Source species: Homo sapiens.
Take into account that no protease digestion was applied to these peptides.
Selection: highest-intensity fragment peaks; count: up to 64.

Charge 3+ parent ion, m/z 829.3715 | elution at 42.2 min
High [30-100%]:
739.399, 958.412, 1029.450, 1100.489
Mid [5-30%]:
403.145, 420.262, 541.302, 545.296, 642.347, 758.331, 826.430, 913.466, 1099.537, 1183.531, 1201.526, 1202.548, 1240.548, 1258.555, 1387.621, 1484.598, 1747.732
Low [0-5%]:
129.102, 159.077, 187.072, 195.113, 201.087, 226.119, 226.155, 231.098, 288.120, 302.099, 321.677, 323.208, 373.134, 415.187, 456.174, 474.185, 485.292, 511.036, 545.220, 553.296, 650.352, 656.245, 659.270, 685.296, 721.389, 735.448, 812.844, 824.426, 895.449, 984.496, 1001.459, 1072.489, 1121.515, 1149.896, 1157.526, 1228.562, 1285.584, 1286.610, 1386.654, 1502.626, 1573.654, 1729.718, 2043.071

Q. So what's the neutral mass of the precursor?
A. Take the m/z, subtract 1.00728, multiply what remains by 3, and you get 2485.093 Da.

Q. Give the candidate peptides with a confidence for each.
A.
  (ac)-SDEREVAEAATGEDASSPPPKTEA, probability 0.99

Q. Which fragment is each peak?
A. y5 at 545.296, y6 at 642.347, y6++ at 321.677, y7 at 739.399, y8 at 826.430, y9 at 913.466, y10 at 984.496, y11 at 1099.537, y12 at 1228.562, y13 at 1285.584, y14 at 1386.654, y22++ at 1121.515, b5 at 659.270, b6 at 758.331, b7++ at 415.187, b8 at 958.412, b9 at 1029.450, b10 at 1100.489, b11 at 1201.526, b12 at 1258.555, b13 at 1387.621, b14 at 1502.626, b15 at 1573.654, b17 at 1747.732, y2-H2O at 201.087, y7-H2O at 721.389, y9-H2O at 895.449, b11-H2O at 1183.531, b12-H2O at 1240.548, b13-H2O++ at 685.296, b14-H2O at 1484.598, b17-H2O at 1729.718, a9 at 1001.459, a10 at 1072.489, internal TG at 159.077, internal GE at 187.072, internal PP at 195.113, internal PK at 226.155, internal TE at 231.098, internal TGE at 288.120, internal GED at 302.099, internal PPK at 323.208, internal GEDA at 373.134, internal TGED at 403.145, internal PPPK at 420.262, internal PPKTE at 553.296, internal PPPKTE at 650.352

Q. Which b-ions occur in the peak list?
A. b5, b6, b7, b8, b9, b10, b11, b12, b13, b14, b15 and b17.